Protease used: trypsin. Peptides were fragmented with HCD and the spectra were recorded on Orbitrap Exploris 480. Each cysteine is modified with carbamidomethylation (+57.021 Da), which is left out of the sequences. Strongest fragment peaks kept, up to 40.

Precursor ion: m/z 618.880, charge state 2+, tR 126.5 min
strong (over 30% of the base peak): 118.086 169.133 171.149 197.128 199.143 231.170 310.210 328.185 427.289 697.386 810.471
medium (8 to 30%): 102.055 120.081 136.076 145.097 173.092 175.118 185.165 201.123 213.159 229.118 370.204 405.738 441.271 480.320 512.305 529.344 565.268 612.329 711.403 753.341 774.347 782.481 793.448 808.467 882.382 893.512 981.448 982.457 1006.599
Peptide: VVEIAQGLPVLV, probability 0.99
PTMs: none
Theoretical neutral mass: 1235.7489 Da
Bonds covered: 8 of 11
Specificity: one end was not made by the enzyme
Explained peaks:
- y1, 118.086
- y2, 231.170
- y4, 427.289
- b2, 199.143
- b3, 328.185
- b4, 441.271
- b5, 512.305
- b7, 697.386
- b8, 810.471
- b10, 1006.599
- y2-H2O, 213.159
- b8-NH3, 793.448
- a2, 171.149
- internal-PV-CO, 169.133
- internal-PV, 197.128
- internal-VE-CO, 201.123
- internal-VE, 229.118
- internal-LPV, 310.210
- immonium E, 102.055